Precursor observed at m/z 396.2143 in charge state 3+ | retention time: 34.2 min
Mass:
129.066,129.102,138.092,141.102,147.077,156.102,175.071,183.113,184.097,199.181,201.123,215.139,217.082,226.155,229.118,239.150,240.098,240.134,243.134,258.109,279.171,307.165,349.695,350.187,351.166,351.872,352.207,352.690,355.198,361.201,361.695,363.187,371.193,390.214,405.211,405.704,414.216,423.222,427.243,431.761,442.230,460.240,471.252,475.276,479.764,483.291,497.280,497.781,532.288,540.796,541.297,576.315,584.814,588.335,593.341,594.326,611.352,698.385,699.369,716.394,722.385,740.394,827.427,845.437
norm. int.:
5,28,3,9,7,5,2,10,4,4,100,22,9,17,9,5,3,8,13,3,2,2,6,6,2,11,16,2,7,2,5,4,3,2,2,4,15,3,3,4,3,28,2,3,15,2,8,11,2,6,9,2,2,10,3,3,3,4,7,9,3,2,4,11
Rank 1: DLLEQKPKES - 0.99
Mods: none
Formula: C51H87N13O19
Precursor error: -2.6 ppm
Share of listed intensity explained: 63%
Backbone bonds with an ion: 7 of 9
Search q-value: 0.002
Measured neutral mass: 1185.621 Da
Fragment annotation: 201.123 a(2), 215.139 internal-LE-CO, 217.082 y(2)-H2O, 226.155 internal-KP, 229.118 b(2), 240.098 internal-EQ-H2O, 243.134 internal-LE, 258.109 internal-EQ, 349.695 y(6)-H2O^2+, 350.187 y(6)-NH3^2+, 355.198 b(6)-H2O^2+, 363.187 y(3), 371.193 internal-LEQ, 390.214 parent-H2O^3+, 414.216 y(7)-H2O^2+, 423.222 y(7)^2+, 442.230 y(4)-H2O, 460.240 y(4), 479.764 y(8)^2+, 483.291 internal-KPKE, 532.288 b(9)-H2O^2+, 541.297 b(9)^2+, 588.335 y(5), 698.385 y(6)-H2O, 699.369 y(6)-NH3, 716.394 y(6), 827.427 y(7)-H2O, 845.437 y(7)

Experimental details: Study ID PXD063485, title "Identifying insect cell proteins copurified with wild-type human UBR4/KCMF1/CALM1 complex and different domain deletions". The sample originates from Trichoplusia ni. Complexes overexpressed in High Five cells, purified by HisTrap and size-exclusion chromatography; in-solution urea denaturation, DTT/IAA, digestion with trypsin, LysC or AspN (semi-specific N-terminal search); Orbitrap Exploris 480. Sample details: strain: High Five cells; material: purified recombinant human UBR4/KCMF1/CALM1 complex with copurified insect proteins; extract: HisTrap affinity and size-exclusion purification. Proteins were cut into peptides with Asp-N. Spectra were acquired by HCD fragmentation; the instrument was Orbitrap Exploris 480.